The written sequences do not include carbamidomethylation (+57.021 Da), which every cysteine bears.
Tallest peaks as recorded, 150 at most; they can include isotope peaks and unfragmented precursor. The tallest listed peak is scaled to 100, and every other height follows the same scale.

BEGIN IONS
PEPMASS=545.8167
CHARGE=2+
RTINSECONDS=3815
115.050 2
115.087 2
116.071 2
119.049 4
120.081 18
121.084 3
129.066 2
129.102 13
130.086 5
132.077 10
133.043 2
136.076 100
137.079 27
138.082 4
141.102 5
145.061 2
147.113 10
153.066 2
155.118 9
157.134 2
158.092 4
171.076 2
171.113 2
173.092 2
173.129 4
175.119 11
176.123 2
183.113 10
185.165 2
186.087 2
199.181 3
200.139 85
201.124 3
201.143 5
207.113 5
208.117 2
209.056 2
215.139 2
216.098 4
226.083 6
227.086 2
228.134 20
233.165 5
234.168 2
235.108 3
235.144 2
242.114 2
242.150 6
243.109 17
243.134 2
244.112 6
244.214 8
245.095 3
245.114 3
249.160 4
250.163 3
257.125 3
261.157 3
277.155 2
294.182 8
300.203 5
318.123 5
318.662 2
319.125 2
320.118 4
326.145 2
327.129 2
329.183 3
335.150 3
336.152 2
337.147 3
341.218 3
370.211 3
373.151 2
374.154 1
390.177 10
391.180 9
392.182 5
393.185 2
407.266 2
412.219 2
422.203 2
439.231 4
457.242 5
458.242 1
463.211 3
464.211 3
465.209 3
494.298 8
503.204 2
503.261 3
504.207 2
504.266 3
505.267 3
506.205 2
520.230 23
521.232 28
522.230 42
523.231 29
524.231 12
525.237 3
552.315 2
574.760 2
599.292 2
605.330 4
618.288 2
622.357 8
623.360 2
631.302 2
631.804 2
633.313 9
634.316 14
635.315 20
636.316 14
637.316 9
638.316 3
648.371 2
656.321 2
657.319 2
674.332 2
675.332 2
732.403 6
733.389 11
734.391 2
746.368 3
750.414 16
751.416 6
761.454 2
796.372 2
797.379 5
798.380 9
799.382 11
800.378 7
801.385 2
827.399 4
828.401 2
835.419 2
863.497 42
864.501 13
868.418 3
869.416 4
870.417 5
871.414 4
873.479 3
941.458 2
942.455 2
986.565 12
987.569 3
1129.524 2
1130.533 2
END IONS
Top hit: NIIQQSLFK, probability 99%
Elemental formula: C50H83N13O14 | Explained intensity: 30% | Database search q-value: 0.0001 | From protein: Adhesin 112 (EhADH112) (EHI_181220, A0A8U0WNY2) | Protein positions: 580-588 | Organism: Entamoeba histolytica | Neutral mass: 1089.619 Da
Assignments: [(120.081, "immonium F"), (121.084, "immonium F isotope"), (129.102, "y_1-H2O"), (130.086, "y_1-NH3"), (147.113, "y_1"), (200.139, "a_2"), (201.143, "a_2 isotope"), (228.134, "b_2"), (277.155, "y_2-NH3"), (294.182, "y_2"), (329.183, "int. QSL"), (341.218, "b_3"), (370.211, "int. IQQ"), (407.266, "y_3"), (457.242, "int. IQQS"), (458.242, "int. IQQS isotope"), (494.298, "y_4"), (605.330, "y_5-NH3"), (622.357, "y_5"), (623.360, "y_5 isotope"), (732.403, "y_6-H2O"), (733.389, "y_6-NH3"), (734.391, "y_6-NH3 isotope"), (750.414, "y_6"), (751.416, "y_6 isotope"), (863.497, "y_7"), (864.501, "y_7 isotope")]
Probably mixed in: VYDLFYGGR, charge 2, m/z 545.27; its peaks: y_1 175.119, y_5 599.292, b_5 638.316, b_6 801.385, y_7 827.399

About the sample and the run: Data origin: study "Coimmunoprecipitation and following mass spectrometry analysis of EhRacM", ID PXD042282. Sample origin: Entamoeba histolytica HM-1:IMSS. The enzyme used for digestion was trypsin. The experiment used Orbitrap Fusion Lumos as its mass spectrometer.